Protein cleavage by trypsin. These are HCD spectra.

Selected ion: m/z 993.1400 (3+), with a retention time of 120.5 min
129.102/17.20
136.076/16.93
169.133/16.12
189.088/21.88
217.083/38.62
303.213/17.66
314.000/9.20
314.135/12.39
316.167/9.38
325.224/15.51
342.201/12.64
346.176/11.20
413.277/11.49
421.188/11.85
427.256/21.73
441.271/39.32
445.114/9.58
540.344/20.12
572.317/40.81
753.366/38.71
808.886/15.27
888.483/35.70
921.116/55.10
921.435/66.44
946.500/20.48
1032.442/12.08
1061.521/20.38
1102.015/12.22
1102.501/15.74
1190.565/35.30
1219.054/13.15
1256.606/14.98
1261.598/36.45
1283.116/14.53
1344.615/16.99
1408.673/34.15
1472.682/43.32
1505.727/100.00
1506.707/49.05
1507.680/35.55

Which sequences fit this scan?
SEPVKEESSELEQPFAQ(deam)DTSSVGPDRK [99%]

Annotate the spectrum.
1505.727 (y_14), 921.116 (y_25+++), 1472.682 (b_13), 572.317 (y_5), 753.366 (y_14++), 217.083 (b_2), 1261.598 (y_12), 1190.565 (y_11), 1408.673 (y_13), 189.088 (a_2), 946.500 (y_9), 1061.521 (y_10), 303.213 (y_2), 129.102 (y_1-H2O), 1344.615 (b_12), 1102.501 (b_10), 325.224 (PVK internal), 808.886 (y_15-NH3++), 1283.116 (y_23++), 1219.054 (y_22++), 314.135 (b_3), 316.167 (PFA internal)